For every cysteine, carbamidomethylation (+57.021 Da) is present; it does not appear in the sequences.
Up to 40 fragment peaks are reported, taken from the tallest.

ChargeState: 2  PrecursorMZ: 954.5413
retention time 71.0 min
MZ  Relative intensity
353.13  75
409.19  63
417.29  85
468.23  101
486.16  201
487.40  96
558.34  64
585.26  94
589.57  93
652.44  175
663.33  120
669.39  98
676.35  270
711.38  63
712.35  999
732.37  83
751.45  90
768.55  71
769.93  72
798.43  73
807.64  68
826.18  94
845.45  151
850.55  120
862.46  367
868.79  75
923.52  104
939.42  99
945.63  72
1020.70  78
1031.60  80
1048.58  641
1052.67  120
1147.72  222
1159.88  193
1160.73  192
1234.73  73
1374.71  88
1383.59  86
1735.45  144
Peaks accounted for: 353.13 -> b4-H2O+, 468.23 -> b5-H2O+, 486.16 -> b5+, 585.26 -> b6+, 652.44 -> y6-NH3+, 669.39 -> y6+, 712.35 -> y13++, 732.37 -> b7+, 751.45 -> y7-NH3+, 768.55 -> y7+, 769.93 -> y14++, 850.55 -> y8-NH3+, 945.63 -> parent-H2O++
Peptide: [Gln->pyro-Glu]-QASTDVFPVIVVGAPLRR [90%]
Precursor error: +2.7 ppm
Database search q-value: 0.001
Neutral mass: 1907.068 Da

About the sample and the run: The sample derives from Cutibacterium granulosum DSM 20700. Enzyme: trypsin. The instrument in this experiment was Orbitrap Fusion Lumos; ions were fragmented by CID. Fragment masses are of low resolution, good to about 0.5 m/z.